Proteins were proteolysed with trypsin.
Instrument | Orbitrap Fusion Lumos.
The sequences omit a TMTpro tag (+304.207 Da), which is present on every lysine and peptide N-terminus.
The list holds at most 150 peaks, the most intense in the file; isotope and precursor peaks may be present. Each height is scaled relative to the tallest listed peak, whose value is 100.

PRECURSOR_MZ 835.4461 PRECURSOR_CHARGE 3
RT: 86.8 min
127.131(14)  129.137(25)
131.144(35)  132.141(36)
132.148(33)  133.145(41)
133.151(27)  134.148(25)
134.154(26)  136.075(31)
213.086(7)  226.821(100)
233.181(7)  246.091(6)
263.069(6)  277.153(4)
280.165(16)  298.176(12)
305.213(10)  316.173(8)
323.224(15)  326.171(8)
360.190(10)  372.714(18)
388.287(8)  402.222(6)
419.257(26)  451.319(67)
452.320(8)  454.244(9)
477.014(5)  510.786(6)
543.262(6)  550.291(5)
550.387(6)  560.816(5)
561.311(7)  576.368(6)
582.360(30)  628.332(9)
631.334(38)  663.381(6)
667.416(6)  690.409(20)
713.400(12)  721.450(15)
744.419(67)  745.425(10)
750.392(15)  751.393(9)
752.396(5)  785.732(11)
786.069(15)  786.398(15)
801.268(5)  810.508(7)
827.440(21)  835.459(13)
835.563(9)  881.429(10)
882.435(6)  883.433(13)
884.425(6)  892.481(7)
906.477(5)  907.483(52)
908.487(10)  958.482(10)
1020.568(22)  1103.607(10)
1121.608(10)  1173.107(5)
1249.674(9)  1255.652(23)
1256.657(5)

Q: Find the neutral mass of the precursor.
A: The expression (m/z − 1.00728) × 3 evaluates to 2503.316 Da.

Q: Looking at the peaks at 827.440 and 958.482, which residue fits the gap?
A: The observed gap, 131.042, agrees with the residue mass of methionine (M), 131.040.

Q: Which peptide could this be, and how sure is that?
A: {"NPDLYLTQPSLMNMMK": "99%"}

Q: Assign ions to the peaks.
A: 451.32: y1, 744.42: b4, 907.48: b5, 133.15: tag reporter, 631.33: b3, 132.14: tag reporter, 131.14: tag reporter, 132.15: tag reporter, 136.08: imm(Y), 582.36: y2, 133.15: tag reporter, 134.15: tag reporter, 419.26: b1, 134.15: tag reporter, 129.14: tag reporter, 1255.65: y8, 1020.57: b6, 827.44: y4, 280.17: PSL-H2O internal, 127.13: tag reporter, 298.18: PSL internal, 713.40: y3, 1103.61: b7-H2O, 1121.61: b7, 908.49: b5 isotope, 745.43: b4 isotope, 958.48: y5, 305.21: whole tag, 1249.67: b8, 628.33: y8++, 452.32: y1 isotope, 326.17: PDL internal, 213.09: PD internal, 246.09: MN internal, 543.26: PSLMN internal, 1256.66: y8 isotope, 277.15: LY internal

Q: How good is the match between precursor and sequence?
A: Against the calculated m/z of 835.4451, the error is +1.2 ppm.

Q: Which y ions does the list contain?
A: y1, y2, y3, y4, y5 and y8.

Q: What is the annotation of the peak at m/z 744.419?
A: m/z 744.419 represents b4, namely the first 4 residues (NPDL), charge 1+.

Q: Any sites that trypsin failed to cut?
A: No.